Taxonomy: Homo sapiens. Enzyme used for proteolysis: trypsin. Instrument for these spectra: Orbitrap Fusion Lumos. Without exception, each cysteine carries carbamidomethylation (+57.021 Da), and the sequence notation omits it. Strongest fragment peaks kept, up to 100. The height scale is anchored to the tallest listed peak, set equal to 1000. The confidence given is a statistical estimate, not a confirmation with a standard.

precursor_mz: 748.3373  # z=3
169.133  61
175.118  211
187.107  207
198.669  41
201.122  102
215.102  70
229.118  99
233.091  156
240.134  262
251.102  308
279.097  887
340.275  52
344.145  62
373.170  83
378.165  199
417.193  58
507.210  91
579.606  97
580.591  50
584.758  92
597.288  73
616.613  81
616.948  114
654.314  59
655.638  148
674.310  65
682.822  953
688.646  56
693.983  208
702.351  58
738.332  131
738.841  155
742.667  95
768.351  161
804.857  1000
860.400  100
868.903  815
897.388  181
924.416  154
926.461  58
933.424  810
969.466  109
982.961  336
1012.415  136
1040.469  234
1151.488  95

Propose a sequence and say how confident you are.
YDVEKDEPVRDENGYCVR
Assignment confidence: confident, 99%

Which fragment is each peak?
y1 (175.118); y4 (597.288); y6 (768.351); y7 (897.388); y8 (1012.415); y9^2+ (584.758); y11^2+ (682.822); y13^2+ (804.857); y14^2+ (868.903); y15^2+ (933.424); y16^2+ (982.961); y16^3+ (655.638); y17^2+ (1040.469); y17^3+ (693.983); b2 (279.097); b3 (378.165); b4 (507.210); b12^2+ (738.332); y3-NH3 (417.193); y9-NH3 (1151.488); y11-NH3^2+ (674.310); y14-NH3^2+ (860.400); y15-H2O^2+ (924.416); a2 (251.102); precursor-NH3^3+ (742.667); int DV-CO (187.107); int VE-CO (201.122); int DV (215.102); int VE (229.118); int DVE (344.145); int EKD (373.170)